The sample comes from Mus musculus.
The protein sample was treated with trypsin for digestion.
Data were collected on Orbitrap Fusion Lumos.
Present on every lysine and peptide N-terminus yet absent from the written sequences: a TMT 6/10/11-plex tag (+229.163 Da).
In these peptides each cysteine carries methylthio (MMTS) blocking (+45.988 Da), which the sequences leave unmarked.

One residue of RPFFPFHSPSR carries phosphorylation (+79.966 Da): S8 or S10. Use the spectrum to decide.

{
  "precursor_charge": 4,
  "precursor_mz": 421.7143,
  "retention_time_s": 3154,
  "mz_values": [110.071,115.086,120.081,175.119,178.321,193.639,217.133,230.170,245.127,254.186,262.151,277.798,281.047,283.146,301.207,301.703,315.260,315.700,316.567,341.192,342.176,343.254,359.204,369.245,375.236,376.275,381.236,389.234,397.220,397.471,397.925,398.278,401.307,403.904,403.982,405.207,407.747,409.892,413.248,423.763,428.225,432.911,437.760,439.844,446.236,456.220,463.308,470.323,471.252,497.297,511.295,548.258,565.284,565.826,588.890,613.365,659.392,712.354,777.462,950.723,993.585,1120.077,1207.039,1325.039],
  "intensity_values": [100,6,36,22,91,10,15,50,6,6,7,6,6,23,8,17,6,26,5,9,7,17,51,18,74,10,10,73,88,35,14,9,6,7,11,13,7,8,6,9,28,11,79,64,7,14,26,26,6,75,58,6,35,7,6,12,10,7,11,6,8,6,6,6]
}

Putting the modification on S8 matches y2 at 262.151 and y3 at 359.204; putting it on S10 does not. The modification is placed on S8, which gives RPFFPFHS(+79.97)PSR.

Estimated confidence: 0.99
Assigned peaks: {"110.071": "imm. H", "397.220": "precursor-H3PO4^4", "437.760": "b5^2", "389.234": "b4^2", "511.295": "b6^2", "359.204": "y3", "230.170": "whole tag", "120.081": "imm. F", "397.471": "precursor-H3PO4^4 isotope", "565.284": "y5-H3PO4", "428.225": "y4-H3PO4", "315.700": "b3^2", "283.146": "y5-H3PO4^2", "175.119": "y1", "405.207": "y7-H3PO4^2", "613.365": "b3-NH3", "777.462": "b4", "193.639": "b1^2", "341.192": "y3-H2O", "262.151": "y2", "712.354": "y6-H3PO4", "342.176": "y3-NH3", "245.127": "y2-NH3"}